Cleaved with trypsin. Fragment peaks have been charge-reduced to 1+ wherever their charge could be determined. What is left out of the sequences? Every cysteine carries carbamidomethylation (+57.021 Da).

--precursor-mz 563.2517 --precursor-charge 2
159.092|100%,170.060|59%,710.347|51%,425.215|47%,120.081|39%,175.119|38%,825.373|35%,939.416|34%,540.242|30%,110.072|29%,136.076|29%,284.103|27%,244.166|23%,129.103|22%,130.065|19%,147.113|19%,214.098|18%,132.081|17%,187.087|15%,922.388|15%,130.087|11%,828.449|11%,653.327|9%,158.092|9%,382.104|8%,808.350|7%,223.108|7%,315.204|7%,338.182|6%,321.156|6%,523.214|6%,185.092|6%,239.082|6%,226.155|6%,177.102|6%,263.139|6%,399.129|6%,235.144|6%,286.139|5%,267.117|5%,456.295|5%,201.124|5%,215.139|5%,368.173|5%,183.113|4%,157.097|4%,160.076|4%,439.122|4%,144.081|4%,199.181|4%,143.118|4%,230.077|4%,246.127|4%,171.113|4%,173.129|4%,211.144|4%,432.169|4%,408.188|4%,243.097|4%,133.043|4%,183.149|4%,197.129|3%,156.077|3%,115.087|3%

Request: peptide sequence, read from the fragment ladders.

For the precursor at m/z 563.2517 in charge state 2+, the neutral mass is 1124.489 Da.

y ions read from the C-terminal end; the starting point is water plus a proton (19.018):
y1 175.119: +156.101 = R
y2 338.182: +163.063 = Y
y3 425.215: +87.033 = S
y4 540.242: +115.027 = D
y5 653.327: +113.085 = L/I
y6 710.347: +57.020 = G
y7 825.373: +115.026 = D
y8 939.416: +114.043 = N
MH+ minus the last y ion: 186.08 = W

With a calculated mass of 1124.489 Da, WNDGLDSYR is the matched peptide. Note that the steps do not separate L from I.

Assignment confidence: 0.99
Fragment matches: 136.076 [imm(Y)] | 143.118 [internal GL-CO] | 158.092 [y1-NH3] | 159.092 [imm(W)] | 171.113 [internal GL] | 175.119 [y1] | 230.077 [internal ND] | 284.103 [b2-NH3] | 286.139 [internal DGL] | 321.156 [y2-NH3] | 338.182 [y2] | 399.129 [b3-NH3] | 408.188 [y3-NH3] | 425.215 [y3] | 523.214 [y4-NH3] | 540.242 [y4] | 653.327 [y5] | 710.347 [y6] | 808.350 [y7-NH3] | 825.373 [y7] | 922.388 [y8-NH3] | 939.416 [y8]